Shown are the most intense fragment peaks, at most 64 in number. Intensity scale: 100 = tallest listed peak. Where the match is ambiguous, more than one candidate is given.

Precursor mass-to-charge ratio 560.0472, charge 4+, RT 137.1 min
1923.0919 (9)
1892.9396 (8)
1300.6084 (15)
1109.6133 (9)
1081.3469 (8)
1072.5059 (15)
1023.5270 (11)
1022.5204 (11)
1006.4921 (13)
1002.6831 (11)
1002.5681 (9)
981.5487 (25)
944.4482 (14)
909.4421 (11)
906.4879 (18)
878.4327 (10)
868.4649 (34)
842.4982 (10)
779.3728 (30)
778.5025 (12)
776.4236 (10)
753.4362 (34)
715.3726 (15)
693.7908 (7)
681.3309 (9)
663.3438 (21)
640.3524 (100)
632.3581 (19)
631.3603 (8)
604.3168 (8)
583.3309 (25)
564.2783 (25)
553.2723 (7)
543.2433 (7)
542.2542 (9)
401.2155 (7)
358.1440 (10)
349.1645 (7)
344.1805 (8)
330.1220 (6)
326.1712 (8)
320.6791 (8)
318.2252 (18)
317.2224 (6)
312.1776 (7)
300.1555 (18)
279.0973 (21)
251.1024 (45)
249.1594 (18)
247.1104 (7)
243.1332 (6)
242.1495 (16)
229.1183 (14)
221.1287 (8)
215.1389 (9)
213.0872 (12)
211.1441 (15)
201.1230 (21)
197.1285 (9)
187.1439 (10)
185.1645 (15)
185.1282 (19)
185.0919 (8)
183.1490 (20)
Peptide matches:
- AIDYLTSHNLQLDIGGTLHR, probability 90%
Formula: C98H157N29O31; Calculated monoisotopic mass: 2236.1600 Da; Mass error: -0.1 ppm; Intensity explained: 30%; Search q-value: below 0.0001; Species: Chlorobaculum tepidum; Neutral mass: 2236.160 Da; Residues whose order the peaks leave open: A1-I2, Y4-L10, G16-L18, H19-R20
Fragment assignments: b2 (185.1282); b3 (300.1555); y2 (312.1776); y6^2+ (320.6791); y5 (583.3309); y6 (640.3524); y7 (753.4362); y8 (868.4649); y9 (981.5487); b19-NH3^2+ (1023.5270); y10 (1109.6133)

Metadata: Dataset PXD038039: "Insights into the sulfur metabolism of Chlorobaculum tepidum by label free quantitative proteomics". This one is from Chlorobaculum tepidum TLS. Conditions of this sample: material: whole cell lysate; time: 20 hours post incubation. Enzyme used for proteolysis: trypsin. Precursor fragmentation: HCD.